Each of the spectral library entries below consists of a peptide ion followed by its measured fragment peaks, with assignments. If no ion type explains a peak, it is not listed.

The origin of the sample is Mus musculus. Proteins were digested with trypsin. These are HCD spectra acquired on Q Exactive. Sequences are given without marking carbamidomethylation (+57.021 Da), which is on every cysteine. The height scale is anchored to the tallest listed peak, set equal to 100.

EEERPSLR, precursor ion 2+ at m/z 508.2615
84.0446:14 <imm E-H2O>
86.0966:22 <imm L/I>
102.0549:27 <a1>
112.0868:14 <imm R-NH3>
157.1077:3 <y1-H2O>
158.0918:16 <y1-NH3>
175.1183:73 <y1>
231.0967:17 <a2>
236.6466:9 <y4++>
241.0809:19 <b2-H2O>
259.0916:9 <b2>
271.1755:3 <y2-NH3>
286.1496:3 <int. ER>
288.2023:4 <y2>
306.1836:5 <y5-NH3++>
314.6970:41 <y5++>
370.1240:3 <b3-H2O>
370.2132:6 <y6-H2O++>
375.2339:6 <y3>
379.2183:100 <y6++>
434.7340:3 <y7-H2O++>
443.7394:27 <y7++>
454.2763:4 <y4-H2O>
455.2589:6 <y4-NH3>
472.2867:78 <y4>
499.2553:80 <parent-H2O++>
516.2408:4 <a4>
526.2240:9 <b4-H2O>
544.2350:13 <b4>
611.3604:9 <y5-NH3>
710.3083:8 <b6-H2O>
728.3180:5 <b6>
740.4026:16 <y6-NH3>
813.4075:16 <a7>
823.3920:4 <b7-H2O>
841.4034:10 <b7>
869.4461:3 <y7-NH3>
Confidence: almost certain, 99%